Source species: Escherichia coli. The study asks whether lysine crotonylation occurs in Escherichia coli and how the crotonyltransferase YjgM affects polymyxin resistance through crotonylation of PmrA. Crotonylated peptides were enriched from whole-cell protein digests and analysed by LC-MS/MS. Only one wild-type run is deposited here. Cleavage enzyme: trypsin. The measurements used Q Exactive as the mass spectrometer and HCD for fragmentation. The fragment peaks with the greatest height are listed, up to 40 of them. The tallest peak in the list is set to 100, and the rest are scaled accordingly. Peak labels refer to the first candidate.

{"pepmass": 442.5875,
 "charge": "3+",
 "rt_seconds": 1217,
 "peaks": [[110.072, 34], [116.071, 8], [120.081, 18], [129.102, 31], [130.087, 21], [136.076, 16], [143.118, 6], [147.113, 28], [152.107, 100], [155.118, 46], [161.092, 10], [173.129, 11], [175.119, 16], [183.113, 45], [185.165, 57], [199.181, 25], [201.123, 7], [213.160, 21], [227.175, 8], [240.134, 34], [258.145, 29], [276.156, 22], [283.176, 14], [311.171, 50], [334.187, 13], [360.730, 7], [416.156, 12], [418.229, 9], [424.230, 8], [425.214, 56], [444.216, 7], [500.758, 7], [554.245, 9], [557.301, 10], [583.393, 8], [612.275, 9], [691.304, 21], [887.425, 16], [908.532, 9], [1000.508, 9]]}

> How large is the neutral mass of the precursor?
The expression (m/z − 1.00728) × 3 evaluates to 1324.741 Da.

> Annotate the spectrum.
185.17 is a2 | 110.07 is H immonium | 129.10 is y1-H2O | 258.15 is y2-H2O | 147.11 is y1 | 276.16 is y2 | 130.09 is y1-NH3 | 691.30 is y5 | 213.16 is b2 | 887.43 is y6 | 136.08 is Y immonium | 416.16 is internal HYD | 557.30 is y8++ | 1000.51 is y7 | 554.25 is y4 | 612.28 is internal K[Crotonyl]HYD | 500.76 is y7++ | 444.22 is y6++

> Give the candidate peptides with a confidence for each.
IVLLK[Crotonyl]HYDEK, probability 99%

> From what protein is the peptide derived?
Pyridoxine/pyridoxamine 5'-phosphate oxidase (pdxH, Q8X647), residues 68 to 77.